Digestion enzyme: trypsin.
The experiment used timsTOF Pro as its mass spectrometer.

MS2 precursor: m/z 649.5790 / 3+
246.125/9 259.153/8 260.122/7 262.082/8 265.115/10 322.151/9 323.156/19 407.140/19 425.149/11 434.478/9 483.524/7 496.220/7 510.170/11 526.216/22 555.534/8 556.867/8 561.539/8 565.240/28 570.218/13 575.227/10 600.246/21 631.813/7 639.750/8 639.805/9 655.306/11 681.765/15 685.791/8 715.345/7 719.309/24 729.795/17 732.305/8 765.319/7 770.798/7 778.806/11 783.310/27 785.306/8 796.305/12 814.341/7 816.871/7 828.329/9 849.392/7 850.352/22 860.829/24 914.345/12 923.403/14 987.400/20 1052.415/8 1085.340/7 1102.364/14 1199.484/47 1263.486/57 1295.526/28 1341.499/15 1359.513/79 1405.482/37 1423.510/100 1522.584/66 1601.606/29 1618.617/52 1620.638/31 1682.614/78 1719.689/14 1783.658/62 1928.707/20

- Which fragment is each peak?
  1423.510	y12
1359.513	y12-CH4SO
1682.614	y14
1522.584	y13
1783.658	y15
1263.486	y11
1618.617	y14-CH4SO
1199.484	y11-CH4SO
565.240	y5
783.310	y7
719.309	y7-CH4SO
850.352	y8-CH4SO
526.216	y9++
407.140	b3-H2O
914.345	y8
425.149	b3
265.115	b2
322.151	y2
561.539	y14+++

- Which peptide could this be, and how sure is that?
  YTC[Carbamidomethyl]VC[Carbamidomethyl]PDHMAM[Oxidation]GADM[Oxidation]R (confidence 0.98)